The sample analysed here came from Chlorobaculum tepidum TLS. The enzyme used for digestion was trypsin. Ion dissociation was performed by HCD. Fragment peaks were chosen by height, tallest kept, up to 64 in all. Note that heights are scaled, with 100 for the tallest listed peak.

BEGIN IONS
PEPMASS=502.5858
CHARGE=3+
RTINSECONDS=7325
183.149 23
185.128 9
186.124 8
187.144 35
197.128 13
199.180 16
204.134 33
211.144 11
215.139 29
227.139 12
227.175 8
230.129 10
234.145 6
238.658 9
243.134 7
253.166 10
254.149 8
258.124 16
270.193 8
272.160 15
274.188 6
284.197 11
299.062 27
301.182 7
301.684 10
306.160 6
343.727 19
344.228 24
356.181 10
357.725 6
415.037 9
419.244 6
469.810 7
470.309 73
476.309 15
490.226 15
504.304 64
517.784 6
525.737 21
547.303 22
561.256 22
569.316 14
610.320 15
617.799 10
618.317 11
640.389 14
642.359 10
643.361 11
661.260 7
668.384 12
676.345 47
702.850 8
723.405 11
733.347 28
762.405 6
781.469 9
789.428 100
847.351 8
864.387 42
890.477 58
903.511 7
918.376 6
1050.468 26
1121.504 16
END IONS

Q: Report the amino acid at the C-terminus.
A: Lysine (K)

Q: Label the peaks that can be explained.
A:
y(2)-H2O: 186.124
y(2): 204.134
b(3)-H2O: 254.149
b(3): 272.160
GLL internal: 284.197
y(5): 490.226
y(9)++: 525.737
y(10)++: 561.256
y(11)++: 617.799
y(6): 618.317
b(6): 642.359
y(13)++: 702.850
y(7): 733.347
y(8): 864.387
y(9): 1050.468
y(10): 1121.504

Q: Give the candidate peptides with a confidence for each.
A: TGLLAWMDKNGDGK 99%
Probable second peptide in the scan: RQGIGGVLLYNVSK, charge 3, m/z 501.96; its peaks: y(2) 234.145, b(6) 569.316, y(5) 610.320, b(7) 668.384, y(6) 723.405, b(8) 781.469